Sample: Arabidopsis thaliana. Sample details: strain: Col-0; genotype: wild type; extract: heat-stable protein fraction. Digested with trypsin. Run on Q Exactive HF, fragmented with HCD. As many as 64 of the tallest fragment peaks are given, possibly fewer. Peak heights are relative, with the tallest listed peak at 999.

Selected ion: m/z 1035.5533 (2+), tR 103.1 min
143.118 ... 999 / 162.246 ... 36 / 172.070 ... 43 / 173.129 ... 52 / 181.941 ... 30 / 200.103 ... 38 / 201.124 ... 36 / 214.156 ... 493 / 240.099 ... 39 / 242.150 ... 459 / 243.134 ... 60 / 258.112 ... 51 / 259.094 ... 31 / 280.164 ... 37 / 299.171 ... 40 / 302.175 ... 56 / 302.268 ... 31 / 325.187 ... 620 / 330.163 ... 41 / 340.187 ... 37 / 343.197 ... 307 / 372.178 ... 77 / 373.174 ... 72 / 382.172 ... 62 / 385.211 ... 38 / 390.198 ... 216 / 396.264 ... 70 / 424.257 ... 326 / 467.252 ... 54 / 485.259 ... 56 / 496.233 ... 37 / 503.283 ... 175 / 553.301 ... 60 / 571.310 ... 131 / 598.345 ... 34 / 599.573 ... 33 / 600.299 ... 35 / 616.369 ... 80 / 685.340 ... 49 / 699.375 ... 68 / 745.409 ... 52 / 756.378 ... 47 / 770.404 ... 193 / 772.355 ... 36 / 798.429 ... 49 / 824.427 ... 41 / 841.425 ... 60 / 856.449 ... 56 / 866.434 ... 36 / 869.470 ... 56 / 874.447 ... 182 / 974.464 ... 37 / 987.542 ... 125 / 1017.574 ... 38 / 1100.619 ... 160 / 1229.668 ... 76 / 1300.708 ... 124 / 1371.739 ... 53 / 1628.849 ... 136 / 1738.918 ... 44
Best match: [+57.0215]-IATVEQAAELIEELINEK
Certainty: 0.70
Lower-ranked matches: anything else (confidence 0.30)
Marked peaks: 143.118 (a1), 325.187 (b3-H2O), 214.156 (a2), 242.150 (b2), 424.257 (b4-H2O), 343.197 (b3), 390.198 (y3), 770.404 (b7), 874.447 (y7), 503.283 (y4), 1100.619 (y9), 1628.849 (y14), 571.310 (b5), 987.542 (y8), 1300.708 (y11), 616.369 (y5), 372.178 (internal IEE), 1229.668 (y10), 373.174 (y3-NH3), 699.375 (b6), 553.301 (b5-H2O), 243.134 (internal EL), 856.449 (y7-H2O), 485.259 (internal ELIE), 1371.739 (y12), 173.129 (internal TV-CO), 745.409 (y6), 824.427 (b8-NH3), 200.103 (internal QA), 385.211 (internal AAEL), 201.124 (internal TV), 259.094 (internal EE)